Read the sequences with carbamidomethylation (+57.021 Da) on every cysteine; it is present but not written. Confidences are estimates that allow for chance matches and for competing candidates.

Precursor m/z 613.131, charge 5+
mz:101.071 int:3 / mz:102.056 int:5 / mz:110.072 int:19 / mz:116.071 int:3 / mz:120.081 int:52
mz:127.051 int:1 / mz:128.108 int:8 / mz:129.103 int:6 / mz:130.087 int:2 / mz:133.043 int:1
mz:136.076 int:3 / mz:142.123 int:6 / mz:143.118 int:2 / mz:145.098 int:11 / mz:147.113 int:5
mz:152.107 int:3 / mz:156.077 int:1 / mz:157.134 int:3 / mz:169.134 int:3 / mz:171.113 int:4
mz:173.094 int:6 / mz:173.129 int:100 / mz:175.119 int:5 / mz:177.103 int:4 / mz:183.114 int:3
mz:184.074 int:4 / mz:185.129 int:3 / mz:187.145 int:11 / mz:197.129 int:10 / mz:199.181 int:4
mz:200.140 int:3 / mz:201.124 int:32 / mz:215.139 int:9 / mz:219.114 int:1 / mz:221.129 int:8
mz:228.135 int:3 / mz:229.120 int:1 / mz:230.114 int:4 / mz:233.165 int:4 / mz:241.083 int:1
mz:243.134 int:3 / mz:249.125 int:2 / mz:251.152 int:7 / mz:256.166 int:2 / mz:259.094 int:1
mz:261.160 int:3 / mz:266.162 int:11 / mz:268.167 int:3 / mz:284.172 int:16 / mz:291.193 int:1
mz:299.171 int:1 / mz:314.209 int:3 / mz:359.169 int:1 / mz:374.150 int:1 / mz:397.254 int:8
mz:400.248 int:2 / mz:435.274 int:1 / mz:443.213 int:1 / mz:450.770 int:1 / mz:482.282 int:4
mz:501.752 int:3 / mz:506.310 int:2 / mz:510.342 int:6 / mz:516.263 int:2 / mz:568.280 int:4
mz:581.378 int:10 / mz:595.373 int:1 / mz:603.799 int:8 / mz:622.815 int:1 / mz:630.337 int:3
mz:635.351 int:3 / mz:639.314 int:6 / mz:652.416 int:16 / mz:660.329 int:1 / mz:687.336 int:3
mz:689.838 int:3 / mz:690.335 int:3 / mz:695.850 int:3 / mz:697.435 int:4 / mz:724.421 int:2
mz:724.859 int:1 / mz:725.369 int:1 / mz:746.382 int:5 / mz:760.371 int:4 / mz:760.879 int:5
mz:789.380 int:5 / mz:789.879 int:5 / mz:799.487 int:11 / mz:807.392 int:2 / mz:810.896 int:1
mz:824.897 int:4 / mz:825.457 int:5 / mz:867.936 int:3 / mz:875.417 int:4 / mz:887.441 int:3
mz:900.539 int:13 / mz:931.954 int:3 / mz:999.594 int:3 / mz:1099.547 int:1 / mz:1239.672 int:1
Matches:
  SILTAGFNCVLHVHAAIEEVTFAALLHK [90%]
Modifications: only the fixed ones
Calculated mass: 3060.6219 Da
Intensity explained: 70%
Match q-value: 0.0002
From protein: Elongation factor 1-alpha (NCU04790, V5IKU8)
Neutral mass: 3060.619 Da
Fragment annotation: 102.056 imm(E); 110.072 imm(H); 120.081 imm(F); 129.103 y1-H2O; 130.087 y1-NH3; 133.043 imm(C(cam)); 145.098 int TA-CO; 147.113 y1; 157.134 int AI-CO; 173.094 int TA; 173.129 a2; 183.114 b2-H2O; 185.129 int AI; 187.145 int LT-CO; 197.129 int LT-H2O; 201.124 b2; 215.139 int LT; 219.114 int FA; 221.129 int TF-CO; 229.120 int EV; 230.114 int TAG; 241.083 int EE-H2O; 243.134 int IE; 249.125 int TF; 251.152 int LH; 256.166 int AAI; 259.094 int EE; 266.162 y2-H2O; 284.172 y2; 291.193 y5 2+; 314.209 b3; 374.150 int NCV; 397.254 y3; 400.248 y7 2+; 435.274 int ALLH; 443.213 int AIEE; 450.770 y8 2+; 510.342 y4; 581.378 y5; 652.416 y6; 799.487 y7; 825.457 y15 2+; 900.539 y8; 999.594 y9; 1239.672 y11-H2O

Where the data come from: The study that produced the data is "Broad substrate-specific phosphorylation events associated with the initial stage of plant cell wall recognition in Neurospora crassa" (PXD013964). In terms of species, the sample is from Neurospora crassa. Conditions of this sample: strain: FGSC 2489; genotype: wild type; medium: Vogel's salts, pre-grown on 2% sucrose; treatment: cellobiose; dose: 0.5%; time: 2 minute. Cleavage enzyme: trypsin. Source instrument: Q Exactive.